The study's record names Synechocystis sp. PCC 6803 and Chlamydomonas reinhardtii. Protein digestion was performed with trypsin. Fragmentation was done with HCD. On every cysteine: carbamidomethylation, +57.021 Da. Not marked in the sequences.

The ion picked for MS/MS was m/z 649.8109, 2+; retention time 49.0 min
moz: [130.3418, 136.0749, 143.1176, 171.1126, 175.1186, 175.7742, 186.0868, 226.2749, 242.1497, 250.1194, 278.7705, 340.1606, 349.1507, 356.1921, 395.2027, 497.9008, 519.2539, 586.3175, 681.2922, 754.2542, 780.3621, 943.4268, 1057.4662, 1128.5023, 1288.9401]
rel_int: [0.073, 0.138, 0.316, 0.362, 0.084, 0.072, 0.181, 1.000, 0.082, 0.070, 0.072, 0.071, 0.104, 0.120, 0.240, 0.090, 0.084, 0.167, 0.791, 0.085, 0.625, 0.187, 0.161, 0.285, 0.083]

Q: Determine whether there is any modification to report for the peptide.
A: No, nothing to report.

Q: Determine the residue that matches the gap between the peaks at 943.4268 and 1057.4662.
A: The gap is 114.0394, which matches asparagine (N), residue mass 114.0429.

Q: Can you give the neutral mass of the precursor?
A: Applying (m/z − 1.00728) × 2 yields 1297.607 Da.

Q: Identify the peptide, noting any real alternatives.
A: AVANYVGGGDYGR (0.99)

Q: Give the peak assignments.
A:
m/z 175.1186: y1+
m/z 395.2027: y3+
m/z 681.2922: y7+
m/z 780.3621: y8+
m/z 943.4268: y9+
m/z 1057.4662: y10+
m/z 1128.5023: y11+
m/z 171.1126: b2+
m/z 242.1497: b3+
m/z 356.1921: b4+
m/z 519.2539: b5+
m/z 143.1176: a2+
m/z 186.0868: AN internal
m/z 349.1507: ANY internal
m/z 136.0749: Y immonium